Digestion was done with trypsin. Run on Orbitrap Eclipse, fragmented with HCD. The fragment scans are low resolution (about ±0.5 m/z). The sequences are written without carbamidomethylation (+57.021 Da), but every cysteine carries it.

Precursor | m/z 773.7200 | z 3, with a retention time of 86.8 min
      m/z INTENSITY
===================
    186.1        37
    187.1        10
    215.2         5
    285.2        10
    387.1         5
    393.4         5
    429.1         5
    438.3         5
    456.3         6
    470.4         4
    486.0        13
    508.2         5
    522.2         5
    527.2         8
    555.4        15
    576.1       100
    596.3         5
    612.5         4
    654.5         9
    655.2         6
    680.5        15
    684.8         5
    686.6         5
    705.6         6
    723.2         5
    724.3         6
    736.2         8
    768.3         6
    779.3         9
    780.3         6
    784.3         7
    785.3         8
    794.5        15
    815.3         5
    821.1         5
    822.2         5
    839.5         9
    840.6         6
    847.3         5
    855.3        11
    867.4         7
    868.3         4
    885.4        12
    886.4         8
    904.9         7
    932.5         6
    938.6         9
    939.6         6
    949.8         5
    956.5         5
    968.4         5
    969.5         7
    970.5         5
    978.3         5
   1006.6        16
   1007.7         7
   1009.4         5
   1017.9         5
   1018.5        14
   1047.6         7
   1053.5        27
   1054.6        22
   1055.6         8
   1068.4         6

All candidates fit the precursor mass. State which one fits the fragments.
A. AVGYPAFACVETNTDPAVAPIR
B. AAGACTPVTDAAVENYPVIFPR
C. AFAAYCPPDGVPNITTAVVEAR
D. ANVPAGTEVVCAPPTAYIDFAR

Answer: D

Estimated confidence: 99%
What each peak is:
y10++: 576.1
b2: 186.1
y9: 1053.5
y9 isotope: 1054.6
y19++: 1018.5
y7 or y15++: 855.3
b3: 285.2
b9: 839.5
b10: 938.6
y18++: 969.5
y3: 393.4
y8: 956.5